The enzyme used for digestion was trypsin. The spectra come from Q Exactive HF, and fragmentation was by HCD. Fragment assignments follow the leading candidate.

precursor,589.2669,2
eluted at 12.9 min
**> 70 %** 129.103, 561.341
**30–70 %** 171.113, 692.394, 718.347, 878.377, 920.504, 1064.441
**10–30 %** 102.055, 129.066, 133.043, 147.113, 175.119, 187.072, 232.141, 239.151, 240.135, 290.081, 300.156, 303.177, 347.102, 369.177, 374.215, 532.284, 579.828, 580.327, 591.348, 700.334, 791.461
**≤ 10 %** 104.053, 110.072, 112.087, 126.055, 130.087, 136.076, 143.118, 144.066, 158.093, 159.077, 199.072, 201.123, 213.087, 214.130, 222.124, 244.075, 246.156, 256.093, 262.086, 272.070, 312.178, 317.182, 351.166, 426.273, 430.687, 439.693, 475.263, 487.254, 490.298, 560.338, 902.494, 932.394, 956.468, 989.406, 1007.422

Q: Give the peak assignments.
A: 718.347 (y8), 878.377 (y9), 171.113 (b2), 1064.441 (y11), 175.119 (y1), 102.055 (E immonium), 133.043 (C(cam) immonium), 532.284 (y6), 303.177 (y3), 232.141 (y2), 700.334 (y8-18), 300.156 (b3), 374.215 (y4), 347.102 (internal GEC(cam)), 143.118 (a2), 475.263 (y5), 351.166 (y8-17^2+), 1007.422 (y10), 439.693 (y9^2+), 158.093 (y1-17), 430.687 (y9-18^2+), 112.087 (R-17 immonium), 214.130 (y2-18), 989.406 (y10-18)

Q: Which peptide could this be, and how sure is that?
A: LGEC(cam)EGGTAAGR (99%)

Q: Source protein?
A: Pericentriolar material 1 protein-like isoform X1 (LOC116292407, A0A6P8HI87, Actinia tenebrosa), residues 2109 to 2120.

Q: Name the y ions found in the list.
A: y1, y2, y3, y4, y5, y6, y8, y9, y10 and y11.

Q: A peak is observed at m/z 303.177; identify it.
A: m/z 303.177 corresponds to y3, i.e. the last 3 residues (AGR), charge 1+.

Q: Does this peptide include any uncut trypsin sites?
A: No missed sites.